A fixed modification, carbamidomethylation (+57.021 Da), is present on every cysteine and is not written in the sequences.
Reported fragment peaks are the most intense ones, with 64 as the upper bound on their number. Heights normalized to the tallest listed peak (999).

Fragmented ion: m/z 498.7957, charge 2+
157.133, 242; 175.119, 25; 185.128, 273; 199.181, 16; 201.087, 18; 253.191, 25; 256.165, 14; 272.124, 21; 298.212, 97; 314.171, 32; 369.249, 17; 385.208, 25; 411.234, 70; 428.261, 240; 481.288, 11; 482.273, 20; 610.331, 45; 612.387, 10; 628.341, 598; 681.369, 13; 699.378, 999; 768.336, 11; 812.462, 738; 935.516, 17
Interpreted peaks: 157.133: a2, 175.119: y1, 185.128: b2, 201.087: internal AE, 272.124: internal AEA, 298.212: b3, 314.171: internal LAE, 369.249: b4, 385.208: internal LAEA, 411.234: y4-NH3, 428.261: y4, 482.273: y5-NH3, 610.331: y6-H2O, 628.341: y6, 681.369: y7-H2O, 699.378: y7, 812.462: y8
Best candidate: ALLAEAPGVR 99%
Mods: none | Cleavages seen: 5 of 9 | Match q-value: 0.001 | Protein match: Aspartate-semialdehyde dehydrogenase (asd, A0A6N2RPV9) | Order taken from the database: A1-L2, E5-A6, P7-V9

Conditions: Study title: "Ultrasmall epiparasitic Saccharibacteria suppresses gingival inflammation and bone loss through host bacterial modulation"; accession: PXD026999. Organism: Schaalia odontolytica. Digestion was done with trypsin. Instrument of acquisition: Orbitrap Fusion.